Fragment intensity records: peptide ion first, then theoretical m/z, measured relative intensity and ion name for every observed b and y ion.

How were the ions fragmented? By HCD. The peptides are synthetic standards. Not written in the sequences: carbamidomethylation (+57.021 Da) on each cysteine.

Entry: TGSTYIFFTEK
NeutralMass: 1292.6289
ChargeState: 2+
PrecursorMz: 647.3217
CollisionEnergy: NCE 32
MZ: [671.340, 784.424, 947.487, 159.076, 377.203, 524.271, 1048.535, 1135.567, 246.108, 147.113, 1192.589, 276.155, 347.156, 510.219, 623.304]
rel_int: [100, 86, 73, 63, 42, 42, 31, 23, 22, 15, 13, 12, 5, 5, 2]
ann: ["y5", "y6", "y7", "b2", "y3", "y4", "y8", "y9", "b3", "y1", "y10", "y2", "b4", "b5", "b6"]

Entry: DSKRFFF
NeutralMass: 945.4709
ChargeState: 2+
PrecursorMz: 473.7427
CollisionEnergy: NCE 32
MZ: [416.229, 166.086, 616.324, 744.419, 372.713, 391.203, 313.155, 781.399, 487.262, 634.331, 203.066, 317.669, 831.451, 308.666, 244.135, 460.223]
rel_int: [100, 58, 31, 24, 19, 19, 17, 17, 13, 12, 8, 6, 6, 2, 1, 1]
ann: ["y6++", "y1", "y4", "y5", "y5++", "b6++", "y2", "b6", "b4", "b5", "b2", "b5++", "y6", "y4++", "b4++", "y3"]

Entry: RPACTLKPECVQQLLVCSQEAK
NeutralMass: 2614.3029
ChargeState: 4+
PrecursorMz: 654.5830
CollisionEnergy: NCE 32
MZ: [821.382, 722.314, 607.294, 784.887, 934.466, 656.829, 562.283, 841.429, 720.858, 699.361, 827.456, 897.971, 1047.550, 527.279, 523.594, 147.113, 411.195, 218.150, 405.199, 485.229, 561.289, 347.193, 586.277, 361.661, 254.161, 467.737, 475.251, 480.908, 1053.551, 1175.609, 293.642, 325.198, 947.505, 438.222, 652.337]
rel_int: [100, 90, 73, 72, 68, 67, 42, 42, 40, 35, 29, 21, 21, 14, 13, 12, 11, 10, 9, 8, 8, 7, 7, 6, 4, 4, 4, 4, 4, 4, 3, 3, 3, 2, 2]
ann: ["y7", "y6", "b10++", "b13++", "y8", "b11++", "y5", "b14++", "b12++", "b6", "b7", "b15++", "y9", "b9++", "b13+++", "y1", "y7++", "y2", "b10+++", "b4", "b14+++", "y3", "b5", "y6++", "b2", "y8++", "y4", "b12+++", "b9", "y10", "b5++", "b3", "b16++", "b11+++", "y11++"]

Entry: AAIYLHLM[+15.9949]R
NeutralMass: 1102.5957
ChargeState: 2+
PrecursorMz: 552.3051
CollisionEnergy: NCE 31
MZ: [572.297, 256.166, 848.445, 685.381, 424.726, 481.268, 175.119, 419.229, 435.238, 516.787, 343.194, 143.081, 286.652, 322.154, 961.529, 532.313, 669.372, 782.456]
rel_int: [100, 92, 86, 80, 78, 78, 65, 43, 33, 32, 26, 23, 23, 16, 16, 13, 12, 5]
ann: ["y4", "b3", "y6", "y5", "y6++", "y7++", "y1", "b4", "y3", "y8++", "y5++", "b2", "y4++", "y2", "y7", "b5", "b6", "b7"]

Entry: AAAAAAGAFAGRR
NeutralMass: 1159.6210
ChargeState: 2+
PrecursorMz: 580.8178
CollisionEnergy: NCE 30
MZ: [175.119, 285.156, 214.119, 509.781, 356.193, 734.406, 805.443, 143.081, 986.517, 876.480, 427.230, 474.262, 606.347, 545.299, 438.744, 484.251, 403.225, 702.357, 367.706, 947.517, 677.384, 459.279]
rel_int: [100, 92, 91, 73, 63, 46, 43, 37, 35, 30, 28, 27, 21, 20, 19, 18, 17, 15, 14, 12, 11, 8]
ann: ["y1", "b4", "b3", "y11++", "b5", "y7", "y8", "b2", "b12", "y9", "b6", "y10++", "y5", "y12++", "y9++", "b7", "y8++", "b9", "y7++", "y10", "y6", "y4"]

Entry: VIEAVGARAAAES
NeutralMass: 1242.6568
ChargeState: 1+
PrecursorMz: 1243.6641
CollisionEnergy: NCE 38
MZ: [342.202, 213.160, 413.239, 902.469, 1138.621, 796.468, 512.308, 604.305, 1009.579, 732.363]
rel_int: [100, 98, 87, 51, 43, 33, 15, 14, 10, 9]
ann: ["b3", "b2", "b4", "y10", "b12", "b8", "b5", "y6", "b11", "y8"]

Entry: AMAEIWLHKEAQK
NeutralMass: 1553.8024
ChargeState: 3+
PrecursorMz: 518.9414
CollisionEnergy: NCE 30
MZ: [676.870, 203.085, 576.830, 641.351, 520.288, 740.405, 742.390, 147.113, 853.489, 603.346, 1039.568, 475.251, 346.208, 274.122, 370.706, 275.171, 427.248, 1152.652, 605.308]
rel_int: [100, 21, 18, 17, 14, 14, 12, 9, 9, 6, 6, 5, 4, 3, 3, 2, 2, 2, 1]
ann: ["y11++", "b2", "y9++", "y10++", "y8++", "y6", "y12++", "y1", "y7", "y5", "y8", "y4", "y3", "b3", "y6++", "y2", "y7++", "y9", "b10++"]

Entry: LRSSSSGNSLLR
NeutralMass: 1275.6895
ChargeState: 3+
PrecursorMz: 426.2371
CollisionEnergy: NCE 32
MZ: [288.203, 488.319, 175.119, 401.287, 675.342, 531.289, 602.362, 444.257, 659.383, 618.321, 789.385, 270.192, 357.224, 746.416, 876.417, 438.712, 582.310, 201.147, 244.663]
rel_int: [100, 79, 52, 50, 47, 35, 33, 27, 24, 21, 19, 8, 5, 5, 5, 4, 3, 2, 2]
ann: ["y2", "y4", "y1", "y3", "b7", "b5", "y5", "b4", "y6", "b6", "b8", "b2", "b3", "y7", "b9", "b9++", "y11++", "y3++", "y4++"]

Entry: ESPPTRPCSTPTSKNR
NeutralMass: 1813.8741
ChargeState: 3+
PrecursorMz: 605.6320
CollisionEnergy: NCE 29
MZ: [751.381, 799.907, 702.389, 351.698, 702.854, 217.082, 504.289, 652.330, 843.423, 1147.552, 890.469]
rel_int: [100, 95, 40, 30, 10, 8, 8, 5, 5, 5, 3]
ann: ["y13++", "y14++", "y6", "y6++", "y12++", "b2", "y4", "y11++", "y15++", "y10", "y8"]

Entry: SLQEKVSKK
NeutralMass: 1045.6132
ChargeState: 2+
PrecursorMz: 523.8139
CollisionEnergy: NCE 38
MZ: [846.504, 147.113, 718.446, 362.240, 201.123, 589.403, 461.308, 685.388, 329.182, 458.225, 480.298, 275.208, 423.756, 772.420, 586.320, 900.515]
rel_int: [100, 91, 83, 65, 64, 55, 49, 36, 30, 25, 21, 20, 14, 11, 7, 5]
ann: ["y7", "y1", "y6", "y3", "b2", "y5", "y4", "b6", "b3", "b4", "y8++", "y2", "y7++", "b7", "b5", "b8"]

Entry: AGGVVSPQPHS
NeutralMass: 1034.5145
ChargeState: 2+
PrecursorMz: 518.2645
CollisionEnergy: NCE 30
MZ: [751.373, 652.305, 340.162, 565.273, 285.156, 186.087, 384.224, 106.050, 283.140, 129.066, 243.109, 468.220, 465.743, 471.256, 907.463, 376.190]
rel_int: [100, 96, 87, 66, 61, 30, 11, 10, 10, 6, 5, 5, 4, 4, 4, 2]
ann: ["y7", "y6", "y3", "y5", "b4", "b3", "b5", "y1", "y5++", "b2", "y2", "y4", "b10++", "b6", "y9", "y7++"]

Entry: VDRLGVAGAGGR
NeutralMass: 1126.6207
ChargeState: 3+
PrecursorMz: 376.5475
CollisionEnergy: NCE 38
MZ: [417.220, 541.309, 289.162, 488.258, 360.199, 371.204, 175.119, 640.378, 514.783, 457.270, 232.140, 484.288, 644.347, 768.436, 448.751, 757.432, 180.603, 587.326, 711.415]
rel_int: [100, 68, 63, 41, 33, 26, 24, 21, 8, 7, 6, 5, 5, 4, 3, 3, 2, 2, 2]
ann: ["y5", "b5", "y3", "y6", "y4", "b3", "y1", "b6", "y11++", "y10++", "y2", "b4", "y8", "b8", "b10++", "y9", "y4++", "y7", "b7"]

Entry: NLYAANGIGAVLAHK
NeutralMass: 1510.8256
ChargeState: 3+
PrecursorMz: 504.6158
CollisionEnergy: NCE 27
MZ: [642.857, 695.420, 561.325, 228.134, 525.806, 391.198, 865.525, 468.293, 490.288, 567.361, 979.568, 284.172, 355.209, 638.398, 808.504, 1050.605, 348.214, 147.113, 433.266, 462.235, 699.399, 404.756, 533.272, 319.703]
rel_int: [100, 88, 46, 33, 30, 16, 16, 14, 13, 12, 12, 11, 11, 9, 9, 9, 7, 6, 4, 3, 3, 2, 2, 1]
ann: ["y13++", "y7", "y12++", "b2", "y11++", "b3", "y9", "y4", "y10++", "y5", "y10", "y2", "y3", "y6", "y8", "y11", "y7++", "y1", "y9++", "b4", "y14++", "y8++", "b5", "y6++"]